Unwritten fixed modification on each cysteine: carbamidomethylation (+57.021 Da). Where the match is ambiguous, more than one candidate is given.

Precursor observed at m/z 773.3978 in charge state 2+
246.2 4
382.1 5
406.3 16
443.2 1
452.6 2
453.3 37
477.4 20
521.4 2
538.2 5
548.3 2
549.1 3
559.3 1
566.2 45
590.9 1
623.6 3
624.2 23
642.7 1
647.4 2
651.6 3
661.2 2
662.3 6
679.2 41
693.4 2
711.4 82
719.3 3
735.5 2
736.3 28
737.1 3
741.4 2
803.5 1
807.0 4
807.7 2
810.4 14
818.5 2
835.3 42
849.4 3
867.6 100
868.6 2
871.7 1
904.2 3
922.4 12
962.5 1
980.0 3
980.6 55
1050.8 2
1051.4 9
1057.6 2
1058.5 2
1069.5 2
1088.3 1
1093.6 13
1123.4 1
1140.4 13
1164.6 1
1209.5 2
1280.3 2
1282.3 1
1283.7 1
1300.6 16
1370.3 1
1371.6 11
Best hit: (+26.02)-LGANAILGVSM(+15.99)ACAR [very likely]
Monoisotopic mass: 1544.7803 Da | Bonds covered: 11 of 14 | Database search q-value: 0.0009 | From protein: Enolase (eno, P37869) | Protein's organism: Bacillus subtilis | Precursor neutral mass: 1544.781 Da
Matched peaks: 246.2 is y2, 382.1 is b4, 406.3 is y3, 453.3 is b5, 477.4 is y4, 548.3 is b6-H2O, 549.1 is b6-NH3, 566.2 is b6, 624.2 is y5, 661.2 is b7-H2O, 662.3 is b7-NH3, 679.2 is b7, 693.4 is y6-H2O, 711.4 is y6, 719.3 is b8-NH3, 736.3 is b8, 737.1 is b8 isotope, 810.4 is y7, 818.5 is b9-NH3, 835.3 is b9, 849.4 is y8-H2O, 867.6 is y8, 868.6 is y8 isotope, 922.4 is b10, 980.6 is y9, 1051.4 is b11-H2O, 1069.5 is b11, 1093.6 is y10, 1140.4 is b12, 1300.6 is b13, 1371.6 is b14

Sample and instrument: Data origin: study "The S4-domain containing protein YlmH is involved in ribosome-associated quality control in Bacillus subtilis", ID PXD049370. The sample was taken from Bacillus subtilis subsp. subtilis str. 168. The study looks for new ribosome rescue factors in Bacillus subtilis and identifies YlmH as a ribosome-associated quality control factor. Proteomics of anti-FLAG pull-downs (YlmH-FLAG, other tagged proteins and an untagged control) confirmed that YlmH co-purifies with 50S ribosomal subunit proteins. Sample details: strain: 168; material: cells; medium: LB; extract: anti-FLAG affinity pull-down, in-gel tryptic digest. The proteins were cleaved with trypsin. MS used: Q Exactive Plus. Low-resolution MS/MS; allow 0.5 m/z on fragment masses.